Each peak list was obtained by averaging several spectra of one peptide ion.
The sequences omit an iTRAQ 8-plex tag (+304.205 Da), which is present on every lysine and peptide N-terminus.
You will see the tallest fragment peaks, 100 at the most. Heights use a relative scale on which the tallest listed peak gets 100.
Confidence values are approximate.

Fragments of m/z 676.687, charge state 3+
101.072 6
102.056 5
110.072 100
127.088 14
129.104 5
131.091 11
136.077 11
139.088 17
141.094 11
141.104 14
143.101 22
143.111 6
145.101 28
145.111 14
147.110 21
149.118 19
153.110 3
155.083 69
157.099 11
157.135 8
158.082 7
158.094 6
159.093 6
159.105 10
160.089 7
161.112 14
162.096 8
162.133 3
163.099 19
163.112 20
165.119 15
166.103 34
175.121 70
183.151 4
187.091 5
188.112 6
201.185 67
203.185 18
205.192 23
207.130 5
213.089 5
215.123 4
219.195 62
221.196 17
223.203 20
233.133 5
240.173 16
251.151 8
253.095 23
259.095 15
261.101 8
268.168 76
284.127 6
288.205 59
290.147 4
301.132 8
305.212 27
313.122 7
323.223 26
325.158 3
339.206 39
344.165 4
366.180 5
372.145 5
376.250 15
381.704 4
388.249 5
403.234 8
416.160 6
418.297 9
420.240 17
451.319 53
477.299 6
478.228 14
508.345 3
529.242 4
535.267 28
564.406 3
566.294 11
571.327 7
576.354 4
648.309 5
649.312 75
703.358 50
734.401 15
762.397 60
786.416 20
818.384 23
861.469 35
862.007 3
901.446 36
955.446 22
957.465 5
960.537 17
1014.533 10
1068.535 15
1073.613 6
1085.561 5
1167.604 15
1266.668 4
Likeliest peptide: DDNLVVLHDHYLDR
ID confidence: 0.99
Runners-up: none
Theoretical neutral mass: 2027.0379 Da; Share of listed intensity explained: 36%; Cleavages seen: 13 of 13; Protein: Glycerophosphodiester phosphodiesterase, periplasmic (glpQ, P09394); Location: 71-84; Taxon: Escherichia coli; Order taken from the database: none
Ions assigned:
175.121: y1
290.147: y2
403.234: y3
566.294: y4
703.358: y5
818.384: y6
955.446: y7
478.228: y7^2
1068.535: y8
1167.604: y9
1266.668: y10
420.240: b1
535.267: b2
649.312: b3
762.397: b4
861.469: b5
960.537: b6
1073.613: b7
158.094: y1-NH3
734.401: a4
1014.533: parent^2
366.180: internal LHD
416.160: internal DHY
529.242: internal DHYL
110.072: imm H
136.077: imm Y
305.212: intact tag

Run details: Organism: Escherichia coli. MS2 fragmentation method: HCD.